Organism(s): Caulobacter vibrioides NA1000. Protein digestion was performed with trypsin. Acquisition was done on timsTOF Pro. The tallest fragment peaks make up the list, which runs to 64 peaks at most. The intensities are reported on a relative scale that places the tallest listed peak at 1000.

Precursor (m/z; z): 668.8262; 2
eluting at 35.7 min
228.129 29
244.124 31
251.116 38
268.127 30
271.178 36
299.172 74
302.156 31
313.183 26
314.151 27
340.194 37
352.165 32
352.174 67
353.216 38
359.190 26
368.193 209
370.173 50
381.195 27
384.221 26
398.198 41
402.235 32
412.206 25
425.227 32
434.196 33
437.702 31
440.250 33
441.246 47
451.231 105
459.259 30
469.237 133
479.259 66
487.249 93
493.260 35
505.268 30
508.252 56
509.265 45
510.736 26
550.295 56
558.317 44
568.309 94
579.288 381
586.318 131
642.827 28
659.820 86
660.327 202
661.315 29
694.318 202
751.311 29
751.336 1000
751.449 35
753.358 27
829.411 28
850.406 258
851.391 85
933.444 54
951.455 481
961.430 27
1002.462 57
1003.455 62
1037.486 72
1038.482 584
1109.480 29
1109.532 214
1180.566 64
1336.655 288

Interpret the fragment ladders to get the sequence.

A neutral mass of 1335.638 Da follows from the precursor at m/z 668.8262 with charge 2+.

Series: y; read from: C-terminus; start: water plus a proton (19.018):
y(n) 451.231: +432.213 = an open gap
y(n) 508.252: +57.021 = G
y(n) 579.288: +71.036 = A
y(n) 694.318: +115.030 = D
y(n) 751.336: +57.018 = G
y(n) 850.406: +99.070 = V
y(n) 951.455: +101.049 = T
y(n) 1038.482: +87.027 = S
y(n) 1109.532: +71.050 = A
y(n) 1180.566: +71.034 = A
The gap from the last y ion to the whole peptide (MH+) is 156.08, which corresponds to possibly G + V (order not shown)

b ladder, starting at 1.007 for a proton, read from the N-terminus:
b(n) 299.172: +298.165 = an open gap
b(n) 487.249: +188.077 = possibly G + M, or S + T (order not shown)
b(n) 586.318: +99.069 = V
b(n) 829.411: +243.093 = possibly D + Q, or E + N, or G + W (order not shown)

These singly charged ions give only part of the sequence: <156.08>AASTVGDAG<432.213>.

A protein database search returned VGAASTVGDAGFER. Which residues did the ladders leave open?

VG accounts for the 156.08 gap (calc. 156.090).
FER accounts for the 432.213 gap (calc. 432.212).
The whole peptide comes to 1335.642 Da, against 1335.638 measured.

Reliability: almost certain, 99%
Matched peaks: a4 = 271.178; b4 = 299.172; int(ASTV) = 359.190; b5-H2O = 368.193; y3-NH3 = 434.196; y3 = 451.231; a6 = 459.259; b6-H2O = 469.237; b6 = 487.249; y4 = 508.252; y10-H2O 2+ = 510.736; b7-H2O = 568.309; y5 = 579.288; b7 = 586.318; p-H2O 2+ = 659.820; p-NH3 2+ = 660.327; y6 = 694.318; y7 = 751.336; b10 = 829.411; y8 = 850.406; y9-H2O = 933.444; y9 = 951.455; y10 = 1038.482; y11 = 1109.532; y12 = 1180.566; p = 1336.655